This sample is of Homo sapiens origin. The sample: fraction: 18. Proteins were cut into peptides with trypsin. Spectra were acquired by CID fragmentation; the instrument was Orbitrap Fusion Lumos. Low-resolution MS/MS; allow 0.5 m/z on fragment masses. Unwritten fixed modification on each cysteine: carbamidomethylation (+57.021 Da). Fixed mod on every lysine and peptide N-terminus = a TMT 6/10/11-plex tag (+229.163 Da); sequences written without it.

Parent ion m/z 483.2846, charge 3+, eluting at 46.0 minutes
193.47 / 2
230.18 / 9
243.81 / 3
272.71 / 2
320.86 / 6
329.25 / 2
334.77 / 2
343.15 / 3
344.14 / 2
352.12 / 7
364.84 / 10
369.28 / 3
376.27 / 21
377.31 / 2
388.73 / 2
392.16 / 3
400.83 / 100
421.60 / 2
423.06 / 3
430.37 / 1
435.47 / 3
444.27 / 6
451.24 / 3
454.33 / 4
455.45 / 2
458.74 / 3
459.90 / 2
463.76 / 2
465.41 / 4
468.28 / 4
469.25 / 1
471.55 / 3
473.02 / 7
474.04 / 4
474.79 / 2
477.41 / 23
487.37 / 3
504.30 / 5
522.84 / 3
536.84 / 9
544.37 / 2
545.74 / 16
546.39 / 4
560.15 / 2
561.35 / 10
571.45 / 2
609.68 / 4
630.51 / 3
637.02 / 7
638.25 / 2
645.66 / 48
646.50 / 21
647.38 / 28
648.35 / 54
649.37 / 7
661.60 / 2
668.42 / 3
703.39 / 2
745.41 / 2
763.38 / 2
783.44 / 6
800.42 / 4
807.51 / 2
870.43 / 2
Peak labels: 400.83 -> b(4)^2+, 648.35 -> y(4), 477.41 -> precursor-H2O^3+, 376.27 -> y(1), 561.35 -> y(3), 536.84 -> b(7)^2+, 649.37 -> y(4) iso1, 444.27 -> b(5)^2+, 504.30 -> y(2), 800.42 -> b(4), 668.42 -> b(3)-NH3, 763.38 -> y(5), 377.31 -> y(1) iso1
Possible sequences:
#1 RLWDSGQK - almost certain, 99%
PTMs: only the fixed ones; Chemical formula: C59[13C]8H108N16[15N]2O17; Theoretical neutral mass: 1446.8349 Da; Mass error: -2.0 ppm; Explained intensity: 48%; Backbone bonds with an ion: 5 of 7; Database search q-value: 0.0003